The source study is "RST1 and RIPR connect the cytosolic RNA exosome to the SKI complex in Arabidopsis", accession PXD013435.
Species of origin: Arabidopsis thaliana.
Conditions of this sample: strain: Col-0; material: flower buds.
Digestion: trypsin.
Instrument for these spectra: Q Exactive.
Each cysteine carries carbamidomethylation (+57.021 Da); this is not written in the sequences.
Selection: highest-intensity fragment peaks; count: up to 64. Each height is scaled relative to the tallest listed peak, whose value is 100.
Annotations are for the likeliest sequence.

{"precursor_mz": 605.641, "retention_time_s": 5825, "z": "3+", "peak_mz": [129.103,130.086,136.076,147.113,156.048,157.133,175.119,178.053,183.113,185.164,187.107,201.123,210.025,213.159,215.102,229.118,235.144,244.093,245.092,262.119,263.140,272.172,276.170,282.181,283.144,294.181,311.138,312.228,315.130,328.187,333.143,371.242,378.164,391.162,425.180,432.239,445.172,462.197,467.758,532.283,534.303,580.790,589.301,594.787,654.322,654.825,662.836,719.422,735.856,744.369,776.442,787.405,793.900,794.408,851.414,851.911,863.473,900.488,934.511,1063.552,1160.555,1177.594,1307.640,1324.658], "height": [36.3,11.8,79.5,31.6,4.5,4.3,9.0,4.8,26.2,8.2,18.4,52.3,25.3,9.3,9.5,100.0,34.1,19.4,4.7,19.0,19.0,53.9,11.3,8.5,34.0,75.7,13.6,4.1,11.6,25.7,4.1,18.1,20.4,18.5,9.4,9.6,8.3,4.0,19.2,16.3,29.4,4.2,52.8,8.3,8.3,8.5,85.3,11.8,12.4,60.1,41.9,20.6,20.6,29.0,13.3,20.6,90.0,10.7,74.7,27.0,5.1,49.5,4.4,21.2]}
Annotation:
immonium Y	136.076
y1	175.119
internal-DV-CO	187.107
a2	201.123
internal-DV	215.102
b2	229.118
internal-VY-CO	235.144
internal-NE	244.093
internal-FN	262.119
internal-VY	263.140
y2	272.172
internal-YF-CO	283.144
internal-YF	311.138
internal-NEA	315.130
b3	328.187
y3	371.242
internal-DVY	378.164
internal-FNE	391.162
internal-YFN	425.180
y8 2+	432.239
internal-FNEA	462.197
y9 2+	467.758
y10 2+	532.283
y4	534.303
y11-NH3 2+	580.790
y11 2+	589.301
y12-NH3 2+	654.322
y12-NH3 2+ iso1	654.825
y12 2+	662.836
y6	719.422
y13-NH3 2+	735.856
y13 2+	744.369
y7	776.442
y14 2+	793.900
y14 2+ iso1	794.408
y15 2+	851.414
y15 2+ iso1	851.911
y8	863.473
y9	934.511
y10	1063.552
y11	1177.594
y12-NH3	1307.640
y12	1324.658
Suggested sequence: IDVYFNEASGGKYVPR [99%]
Molecular formula: C83H123N21O25; Calculated monoisotopic mass: 1813.8999 Da; Share of listed intensity explained: 80%; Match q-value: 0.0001; Precursor neutral mass: 1813.901 Da